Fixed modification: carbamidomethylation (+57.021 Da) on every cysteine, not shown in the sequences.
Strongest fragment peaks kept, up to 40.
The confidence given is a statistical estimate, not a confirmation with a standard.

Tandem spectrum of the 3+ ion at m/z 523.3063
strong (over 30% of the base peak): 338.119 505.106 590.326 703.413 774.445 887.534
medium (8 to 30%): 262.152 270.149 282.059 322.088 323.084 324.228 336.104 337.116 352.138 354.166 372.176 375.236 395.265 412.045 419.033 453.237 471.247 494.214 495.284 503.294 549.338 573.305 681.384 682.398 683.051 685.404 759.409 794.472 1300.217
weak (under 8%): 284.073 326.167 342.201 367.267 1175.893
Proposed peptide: ELEVPIIALSQLSR
How sure: 0.99
Modified residues: none; Elemental formula: C70H122N18O22; Theoretical neutral mass: 1566.8981 Da; Precursor error: -0.7 ppm; Share of listed intensity explained: 65%; Bond coverage: 9 of 13; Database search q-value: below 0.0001; From protein: Replicative DNA helicase (dnaB, Q1D285); Residues: 355-368; Species: Myxococcus xanthus
Peak assignments:
y2+	262.152
int(PII)	324.228
int(LEV)	342.201
b3-H2O+	354.166
b3+	372.176
y3+	375.236
int(PIIA)	395.265
b4-H2O+	453.237
b4+	471.247
y4+	503.294
y10++	549.338
y5-NH3+	573.305
y5+	590.326
b6+	681.384
y6-H2O+	685.404
y6+	703.413
y7+	774.445
b7+	794.472
y8+	887.534

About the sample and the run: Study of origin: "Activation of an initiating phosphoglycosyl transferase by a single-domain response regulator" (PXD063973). Source species: Myxococcus xanthus DK 1622. Recorded for this sample: strain: DK1622 background; material: cells. Protein digestion was performed with trypsin. Note that the data were acquired on Orbitrap Exploris 480 with HCD fragmentation.